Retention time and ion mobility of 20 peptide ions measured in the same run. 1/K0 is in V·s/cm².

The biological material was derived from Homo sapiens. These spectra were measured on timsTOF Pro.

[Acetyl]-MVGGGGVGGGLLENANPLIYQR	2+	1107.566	107.9	1.394
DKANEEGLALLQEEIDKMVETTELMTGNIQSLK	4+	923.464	118.7	1.122
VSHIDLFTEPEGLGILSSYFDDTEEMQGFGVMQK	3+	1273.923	114.9	1.189
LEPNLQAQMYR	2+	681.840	63.1	0.940
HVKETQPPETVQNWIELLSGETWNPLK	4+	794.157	111.4	0.979
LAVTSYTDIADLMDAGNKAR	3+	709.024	94.6	0.957
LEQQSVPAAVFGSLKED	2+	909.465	89.6	1.108
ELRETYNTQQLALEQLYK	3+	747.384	82.7	0.893
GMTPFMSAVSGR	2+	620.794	72.7	0.909
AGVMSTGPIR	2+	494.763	48.2	0.822
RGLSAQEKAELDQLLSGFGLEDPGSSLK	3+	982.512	105.6	1.024
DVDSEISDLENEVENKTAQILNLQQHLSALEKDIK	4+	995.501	115.3	1.156
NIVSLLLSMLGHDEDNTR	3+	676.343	116.2	0.928
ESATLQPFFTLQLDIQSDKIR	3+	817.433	104.3	0.936
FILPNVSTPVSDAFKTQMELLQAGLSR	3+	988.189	113.9	1.069
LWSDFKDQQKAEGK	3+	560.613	43.2	0.827
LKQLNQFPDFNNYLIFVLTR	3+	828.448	112.3	0.969
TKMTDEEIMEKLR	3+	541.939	58.3	0.821
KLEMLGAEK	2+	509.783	39.3	0.825
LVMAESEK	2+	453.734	33.6	0.796